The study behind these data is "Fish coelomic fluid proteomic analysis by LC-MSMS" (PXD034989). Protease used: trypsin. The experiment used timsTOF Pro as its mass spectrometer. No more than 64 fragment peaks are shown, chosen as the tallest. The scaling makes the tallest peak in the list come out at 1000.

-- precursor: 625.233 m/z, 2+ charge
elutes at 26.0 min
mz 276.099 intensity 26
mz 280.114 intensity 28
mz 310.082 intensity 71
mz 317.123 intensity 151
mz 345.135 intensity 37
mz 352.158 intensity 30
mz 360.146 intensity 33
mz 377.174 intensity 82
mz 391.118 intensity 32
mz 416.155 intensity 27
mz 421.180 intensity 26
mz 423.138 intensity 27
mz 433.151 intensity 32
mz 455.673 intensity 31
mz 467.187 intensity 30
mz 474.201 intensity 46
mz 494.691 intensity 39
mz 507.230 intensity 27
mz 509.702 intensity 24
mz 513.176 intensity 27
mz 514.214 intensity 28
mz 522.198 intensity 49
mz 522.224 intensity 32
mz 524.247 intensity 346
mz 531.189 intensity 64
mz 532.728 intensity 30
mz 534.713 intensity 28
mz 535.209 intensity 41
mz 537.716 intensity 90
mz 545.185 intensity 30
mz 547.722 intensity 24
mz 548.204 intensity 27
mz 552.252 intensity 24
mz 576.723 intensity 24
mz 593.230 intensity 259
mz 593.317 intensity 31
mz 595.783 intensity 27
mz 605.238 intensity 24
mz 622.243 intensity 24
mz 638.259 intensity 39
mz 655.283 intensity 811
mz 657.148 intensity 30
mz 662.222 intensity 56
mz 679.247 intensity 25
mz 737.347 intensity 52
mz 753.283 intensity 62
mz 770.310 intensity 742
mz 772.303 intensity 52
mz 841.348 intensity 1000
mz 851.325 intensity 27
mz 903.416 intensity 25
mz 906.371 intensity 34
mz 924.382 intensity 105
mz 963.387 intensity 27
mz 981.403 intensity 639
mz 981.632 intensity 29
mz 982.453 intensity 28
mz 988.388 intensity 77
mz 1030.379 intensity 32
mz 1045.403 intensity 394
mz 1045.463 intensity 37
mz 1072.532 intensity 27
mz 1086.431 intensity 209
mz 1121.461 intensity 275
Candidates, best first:
  GM(ox)GM(ox)ADMFSDR | 99%
PTMs: oxidation on M2 and oxidation on M4 | Chemical formula: C48H76N14O19S3 | Observed mass: 1248.451 Da
Fragment matches:
276.099 int. GM(ox)A
360.146 y(3)-NH3
377.174 y(3)
391.118 b(4)-H2O
416.155 b(5)-CH4SO
421.180 y(7)^2
423.138 int. M(ox)GM(ox)A
494.691 y(8)^2
507.230 y(4)-NH3
524.247 y(4)
593.230 prec-CH4SO^2
638.259 y(5)-NH3
655.283 y(5)
662.222 b(7)-CH4SO
753.283 y(6)-NH3
770.310 y(6)
841.348 y(7)
924.382 y(8)-CH4SO
981.403 y(9)-CH4SO
988.388 y(8)
1045.403 y(9)